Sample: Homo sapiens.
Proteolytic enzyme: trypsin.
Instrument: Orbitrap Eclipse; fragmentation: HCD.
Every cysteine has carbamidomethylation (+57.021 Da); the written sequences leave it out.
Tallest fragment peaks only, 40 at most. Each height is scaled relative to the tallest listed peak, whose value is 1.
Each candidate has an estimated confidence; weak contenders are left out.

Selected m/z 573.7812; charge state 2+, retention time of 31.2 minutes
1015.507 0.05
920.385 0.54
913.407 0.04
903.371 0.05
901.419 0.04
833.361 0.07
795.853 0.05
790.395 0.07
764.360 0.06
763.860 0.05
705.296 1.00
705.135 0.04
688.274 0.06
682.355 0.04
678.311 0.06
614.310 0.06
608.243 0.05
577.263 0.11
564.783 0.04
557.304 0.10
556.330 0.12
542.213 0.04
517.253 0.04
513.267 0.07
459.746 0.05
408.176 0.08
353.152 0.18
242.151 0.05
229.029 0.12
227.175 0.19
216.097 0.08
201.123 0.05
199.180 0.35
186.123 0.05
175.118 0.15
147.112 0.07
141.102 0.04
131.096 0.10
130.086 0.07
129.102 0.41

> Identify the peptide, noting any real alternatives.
{"LLSQPCASDR": "99%"}

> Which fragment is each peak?
175.118: y1, 199.180: a2, 201.123: internal-LS, 216.097: internal-SQ, 227.175: b2, 353.152: y6^2, 408.176: y7-H2O^2, 608.243: y5, 688.274: y6-NH3, 705.296: y6, 833.361: y7, 903.371: y8-NH3, 920.385: y8

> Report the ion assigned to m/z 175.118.
You are looking at y1 at m/z 175.118, which corresponds to the last residue (R), charge 1+.

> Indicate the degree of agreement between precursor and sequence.
That is an error of -1.8 ppm, since the calculated m/z is 573.7822.

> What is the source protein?
von Willebrand factor A domain-containing protein 8 (VWA8, A3KMH1), residues 411 to 420.